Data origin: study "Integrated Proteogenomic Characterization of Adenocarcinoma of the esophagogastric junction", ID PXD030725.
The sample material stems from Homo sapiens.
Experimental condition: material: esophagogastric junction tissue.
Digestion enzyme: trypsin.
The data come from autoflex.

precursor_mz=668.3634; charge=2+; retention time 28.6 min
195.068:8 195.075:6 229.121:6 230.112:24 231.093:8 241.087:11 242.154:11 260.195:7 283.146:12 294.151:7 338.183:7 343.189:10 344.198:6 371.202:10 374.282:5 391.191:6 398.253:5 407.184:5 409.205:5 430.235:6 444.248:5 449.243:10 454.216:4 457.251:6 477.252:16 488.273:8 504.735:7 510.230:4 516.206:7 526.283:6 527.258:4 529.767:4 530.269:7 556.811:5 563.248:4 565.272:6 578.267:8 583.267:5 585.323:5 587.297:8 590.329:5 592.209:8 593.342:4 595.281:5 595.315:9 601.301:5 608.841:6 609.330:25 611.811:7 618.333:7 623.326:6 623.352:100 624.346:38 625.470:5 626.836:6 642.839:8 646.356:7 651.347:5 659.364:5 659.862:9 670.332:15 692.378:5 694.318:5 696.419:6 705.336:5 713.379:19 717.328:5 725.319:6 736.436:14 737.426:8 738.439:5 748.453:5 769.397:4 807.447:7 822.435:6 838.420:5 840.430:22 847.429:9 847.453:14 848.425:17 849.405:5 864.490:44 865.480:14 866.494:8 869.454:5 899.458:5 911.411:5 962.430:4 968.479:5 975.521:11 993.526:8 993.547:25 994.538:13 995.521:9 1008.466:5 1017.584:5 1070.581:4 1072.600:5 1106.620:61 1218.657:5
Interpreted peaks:
y2 +IK	260.195
y5 +PEH	623.352
y6 +L	736.436
y7 +Q	864.490
y8 +E	993.526
y9 +L	1106.620
b2 +TQ	230.112
b6	713.379
b10^2+	595.315
y7-17	847.453
y8-18	975.521
y8-18^2+	488.273
y10-18^2+	608.841
y10-17^2+	609.330
b5-17	583.267
b9-18^2+	529.767
b9-17^2+	530.269
precursor-18^2+	659.364
precursor-17^2+	659.862
Proposed peptide: TQLEQLPEHIK
Conf.: 99%
Modified residues: none; Chemical formula: C59H98N16O19; Precursor mass error: -5.4 ppm; Share of listed intensity explained: 38%; Bonds covered: 7 of 10; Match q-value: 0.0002; Protein match: Small ribosomal subunit protein uS10m (MRPS10, P82664); Protein's organism: Homo sapiens; Observed mass: 1334.712 Da; Residues whose order the peaks leave open: T1-Q2, P7-H9